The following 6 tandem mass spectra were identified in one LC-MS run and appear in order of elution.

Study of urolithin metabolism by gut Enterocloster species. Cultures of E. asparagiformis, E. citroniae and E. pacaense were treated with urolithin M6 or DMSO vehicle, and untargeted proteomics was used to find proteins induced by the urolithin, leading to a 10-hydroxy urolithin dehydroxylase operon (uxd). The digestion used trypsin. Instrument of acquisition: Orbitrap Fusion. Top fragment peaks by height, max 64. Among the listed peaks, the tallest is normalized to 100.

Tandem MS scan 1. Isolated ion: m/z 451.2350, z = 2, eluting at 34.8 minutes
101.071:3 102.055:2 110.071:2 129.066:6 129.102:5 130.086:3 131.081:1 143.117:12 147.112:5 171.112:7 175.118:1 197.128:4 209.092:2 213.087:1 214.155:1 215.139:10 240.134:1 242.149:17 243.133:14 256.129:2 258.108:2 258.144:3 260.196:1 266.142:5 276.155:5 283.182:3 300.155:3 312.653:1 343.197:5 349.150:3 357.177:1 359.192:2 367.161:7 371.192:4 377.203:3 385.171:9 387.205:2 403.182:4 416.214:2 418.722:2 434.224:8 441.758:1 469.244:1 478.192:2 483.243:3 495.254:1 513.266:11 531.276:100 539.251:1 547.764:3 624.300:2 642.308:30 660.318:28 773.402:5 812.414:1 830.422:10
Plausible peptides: {"AGIEPGTEK": "99%"}
Calculated mass: 900.4553 Da
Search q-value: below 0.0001
Neutral mass: 900.455 Da
Explained peaks: [(531.276, "y5"), (642.308, "y6-H2O"), (660.318, "y6"), (242.149, "b3"), (243.133, "IE internal"), (143.117, "GI-CO internal"), (513.266, "y5-H2O"), (830.422, "y8"), (215.139, "IE-CO internal"), (385.171, "EPGT internal"), (434.224, "y4"), (171.112, "GI internal"), (129.066, "b2"), (129.102, "y1-H2O"), (773.402, "y7"), (343.197, "a4"), (266.142, "y5²⁺"), (276.155, "y2"), (147.112, "y1"), (371.192, "b4"), (377.203, "y3"), (300.155, "GIE internal"), (130.086, "y1-NH3"), (258.144, "y2-H2O"), (101.071, "a2"), (256.129, "PGT internal"), (416.214, "y4-H2O"), (102.055, "immonium E"), (359.192, "y3-H2O"), (387.205, "y7²⁺"), (214.155, "a3"), (812.414, "y8-H2O")]

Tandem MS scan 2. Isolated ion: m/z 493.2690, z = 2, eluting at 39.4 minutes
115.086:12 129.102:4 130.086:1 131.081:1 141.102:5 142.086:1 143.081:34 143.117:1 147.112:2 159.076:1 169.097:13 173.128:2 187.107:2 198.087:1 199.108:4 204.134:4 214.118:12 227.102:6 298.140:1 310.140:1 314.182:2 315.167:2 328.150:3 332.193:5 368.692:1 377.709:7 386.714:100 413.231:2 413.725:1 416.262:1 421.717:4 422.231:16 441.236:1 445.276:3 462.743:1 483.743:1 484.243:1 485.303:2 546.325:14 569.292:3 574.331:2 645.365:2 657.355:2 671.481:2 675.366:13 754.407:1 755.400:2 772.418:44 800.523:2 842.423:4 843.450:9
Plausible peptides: {"AAAPETLQGK": "99%"}
Calculated mass: 984.5240 Da
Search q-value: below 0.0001
Neutral mass: 984.523 Da
Explained peaks: [(386.714, "y7²⁺"), (772.418, "y7"), (143.081, "b2"), (422.231, "y8²⁺"), (546.325, "y5"), (169.097, "AP internal"), (675.366, "y6"), (115.086, "a2"), (214.118, "b3"), (843.450, "y8"), (377.709, "y7-H2O²⁺"), (227.102, "PE internal"), (332.193, "y3"), (141.102, "AP-CO internal"), (204.134, "y2"), (129.102, "y1-H2O"), (199.108, "PE-CO internal"), (569.292, "PETLQ internal"), (445.276, "y4"), (328.150, "PET internal"), (147.112, "y1"), (315.167, "y3-NH3"), (413.231, "y8-H2O²⁺"), (187.107, "y2-NH3"), (657.355, "y6-H2O"), (314.182, "y3-H2O"), (755.400, "y7-NH3"), (130.086, "y1-NH3"), (754.407, "y7-H2O"), (441.236, "PETL internal"), (298.140, "APE internal"), (310.140, "PET-H2O internal")]

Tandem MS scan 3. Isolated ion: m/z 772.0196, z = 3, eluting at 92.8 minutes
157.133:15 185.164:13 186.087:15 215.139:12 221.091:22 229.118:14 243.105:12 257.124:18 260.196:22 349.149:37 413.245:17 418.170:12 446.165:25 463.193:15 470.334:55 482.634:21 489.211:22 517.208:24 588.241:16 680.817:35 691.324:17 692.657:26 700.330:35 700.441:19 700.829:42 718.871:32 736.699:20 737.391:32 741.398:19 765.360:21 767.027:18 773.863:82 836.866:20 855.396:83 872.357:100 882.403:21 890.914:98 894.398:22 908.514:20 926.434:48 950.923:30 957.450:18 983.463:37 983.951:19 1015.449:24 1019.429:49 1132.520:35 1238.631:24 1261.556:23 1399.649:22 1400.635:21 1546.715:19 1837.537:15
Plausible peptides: {"YGQNAAYFC[+58.0055]TNDAHTEPLLK": "90%"}
Neutral mass: 2313.037 Da
Explained peaks: [(890.914, "y15²⁺"), (855.396, "y14²⁺"), (773.863, "y13²⁺"), (470.334, "y4"), (1019.429, "b18-NH3²⁺"), (926.434, "y16²⁺"), (700.829, "y12²⁺ iso1"), (983.463, "y17²⁺"), (349.149, "b3"), (700.330, "y12²⁺"), (446.165, "b4-NH3"), (1238.631, "y11"), (517.208, "b5-NH3"), (260.196, "y2"), (221.091, "b2"), (1399.649, "y12"), (882.403, "y15-NH3²⁺"), (765.360, "y13-NH3²⁺"), (908.514, "y8"), (1546.715, "y13"), (257.124, "NAA internal"), (691.324, "y12-H2O²⁺"), (588.241, "b6-NH3"), (463.193, "b4"), (186.087, "GQ internal")]

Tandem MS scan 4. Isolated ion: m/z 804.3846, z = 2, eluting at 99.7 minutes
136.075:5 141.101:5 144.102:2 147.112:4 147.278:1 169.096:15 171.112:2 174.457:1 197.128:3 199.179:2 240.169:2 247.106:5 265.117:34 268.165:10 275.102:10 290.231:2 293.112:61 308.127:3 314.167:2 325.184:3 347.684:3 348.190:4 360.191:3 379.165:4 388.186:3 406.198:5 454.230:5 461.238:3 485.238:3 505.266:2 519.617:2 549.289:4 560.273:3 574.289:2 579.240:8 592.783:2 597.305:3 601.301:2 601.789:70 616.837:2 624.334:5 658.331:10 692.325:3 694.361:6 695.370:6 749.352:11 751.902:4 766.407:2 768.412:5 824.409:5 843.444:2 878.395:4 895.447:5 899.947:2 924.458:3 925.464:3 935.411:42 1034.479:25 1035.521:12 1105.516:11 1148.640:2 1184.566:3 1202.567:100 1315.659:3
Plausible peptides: {"EYIPAVGEGIAEAC[+58.0055]K": "90%"}
Neutral mass: 1606.755 Da
Explained peaks: [(1202.567, "y12"), (601.789, "y12²⁺"), (293.112, "b2"), (935.411, "y9"), (265.117, "a2"), (1034.479, "y10"), (169.096, "PA internal"), (1105.516, "y11"), (749.352, "y7"), (658.331, "y13²⁺"), (268.165, "PAV internal"), (275.102, "b2-H2O"), (579.240, "y5"), (141.101, "PA-CO internal"), (406.198, "b3"), (454.230, "PAVGE internal"), (136.075, "immonium Y"), (878.395, "y8"), (147.112, "y1"), (379.165, "y3"), (308.127, "y2"), (1184.566, "y12-H2O"), (485.238, "b4-H2O"), (1315.659, "y13"), (388.186, "b3-H2O"), (692.325, "y6"), (325.184, "PAVG internal"), (592.783, "y12-H2O²⁺"), (171.112, "AV internal"), (574.289, "b5")]

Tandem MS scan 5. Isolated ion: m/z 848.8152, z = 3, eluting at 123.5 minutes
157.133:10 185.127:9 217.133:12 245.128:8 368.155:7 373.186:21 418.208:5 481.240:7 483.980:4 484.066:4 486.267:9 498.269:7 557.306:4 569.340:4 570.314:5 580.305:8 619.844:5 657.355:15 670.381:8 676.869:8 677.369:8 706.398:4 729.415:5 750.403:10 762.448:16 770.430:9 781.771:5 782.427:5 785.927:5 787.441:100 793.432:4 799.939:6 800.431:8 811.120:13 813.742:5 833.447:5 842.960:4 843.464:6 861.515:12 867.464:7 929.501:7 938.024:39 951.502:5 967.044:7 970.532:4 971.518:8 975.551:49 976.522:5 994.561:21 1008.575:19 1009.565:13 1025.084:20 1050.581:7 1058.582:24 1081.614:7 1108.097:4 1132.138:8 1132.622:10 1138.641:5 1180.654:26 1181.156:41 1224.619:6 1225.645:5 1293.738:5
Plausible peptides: {"IAPFQLPIRENEKFVGFVNVVK": "90%"}
Calculated mass: 2543.4264 Da
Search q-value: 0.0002
Neutral mass: 2543.424 Da
Explained peaks: [(787.441, "y20³⁺"), (1181.156, "y20²⁺ iso1"), (938.024, "y16²⁺"), (1180.654, "y20²⁺"), (1058.582, "y18²⁺"), (373.186, "PFQ internal"), (994.561, "y17²⁺"), (1008.575, "y9"), (762.448, "y7"), (811.120, "y21³⁺"), (861.515, "y8"), (157.133, "a2"), (486.267, "PFQL internal"), (185.127, "b2"), (670.381, "b6"), (1132.138, "y19²⁺"), (929.501, "y16-NH3²⁺"), (833.447, "b14-H2O²⁺"), (418.208, "GFVN internal"), (557.306, "b5")]

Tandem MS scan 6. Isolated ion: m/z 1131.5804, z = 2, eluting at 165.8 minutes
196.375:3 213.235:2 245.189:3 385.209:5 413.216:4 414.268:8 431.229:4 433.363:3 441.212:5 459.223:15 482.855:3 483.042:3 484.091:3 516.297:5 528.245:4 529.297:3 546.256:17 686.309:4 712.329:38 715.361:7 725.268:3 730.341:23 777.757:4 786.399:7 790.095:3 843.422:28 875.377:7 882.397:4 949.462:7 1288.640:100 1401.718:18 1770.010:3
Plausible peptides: {"[Gln->pyro-Glu]-QFSISTTLIPLEYAGEDGPIK": "90%"}
Calculated mass: 2261.1467 Da
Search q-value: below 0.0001
Neutral mass: 2261.146 Da
Explained peaks: [(1288.640, "y12"), (843.422, "b8-H2O"), (730.341, "b7-H2O"), (1401.718, "y13"), (546.256, "b5"), (459.223, "b4"), (414.268, "y4"), (715.361, "y7"), (786.399, "y8"), (949.462, "y9"), (441.212, "b4-H2O"), (431.229, "a4"), (528.245, "b5-H2O"), (529.297, "y5")]